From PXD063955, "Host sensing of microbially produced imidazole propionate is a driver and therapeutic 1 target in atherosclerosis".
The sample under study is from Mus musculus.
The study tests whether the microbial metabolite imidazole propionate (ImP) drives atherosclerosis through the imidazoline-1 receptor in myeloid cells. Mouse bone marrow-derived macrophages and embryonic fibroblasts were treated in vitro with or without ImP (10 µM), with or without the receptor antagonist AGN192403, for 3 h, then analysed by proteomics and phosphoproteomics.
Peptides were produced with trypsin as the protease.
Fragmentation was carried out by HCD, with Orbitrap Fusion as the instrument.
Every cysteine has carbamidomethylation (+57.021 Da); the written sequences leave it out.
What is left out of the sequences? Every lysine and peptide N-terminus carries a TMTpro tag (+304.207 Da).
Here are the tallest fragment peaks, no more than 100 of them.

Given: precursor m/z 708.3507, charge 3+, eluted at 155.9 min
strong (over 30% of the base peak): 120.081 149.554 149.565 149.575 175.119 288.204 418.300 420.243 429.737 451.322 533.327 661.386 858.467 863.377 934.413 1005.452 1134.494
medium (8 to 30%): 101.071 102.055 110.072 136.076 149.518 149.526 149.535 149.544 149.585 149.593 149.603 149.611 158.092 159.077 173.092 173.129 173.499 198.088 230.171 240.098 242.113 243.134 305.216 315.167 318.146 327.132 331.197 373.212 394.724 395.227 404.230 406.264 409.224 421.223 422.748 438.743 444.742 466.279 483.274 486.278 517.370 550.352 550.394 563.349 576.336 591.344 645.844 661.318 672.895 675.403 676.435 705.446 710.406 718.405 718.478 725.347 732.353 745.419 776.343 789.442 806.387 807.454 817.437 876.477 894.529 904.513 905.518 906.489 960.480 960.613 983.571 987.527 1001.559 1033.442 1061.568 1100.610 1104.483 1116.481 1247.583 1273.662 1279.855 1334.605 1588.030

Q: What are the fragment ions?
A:
mz,ion
101.071,imm(Q)
102.055,imm(E)
158.092,y1-NH3
175.119,y1
288.204,y2
305.216,cleaved tag
420.243,b1
533.327,b2
661.318,y5
661.386,b3
776.343,y6
789.442,b4
858.467,b5-H2O
863.377,y7
876.477,b5
934.413,y8
1005.452,y9
1116.481,y10-H2O
1134.494,y10
1247.583,y11
1334.605,y12

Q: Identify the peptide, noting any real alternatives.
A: DLQQSIEAASDEEDLR (99%)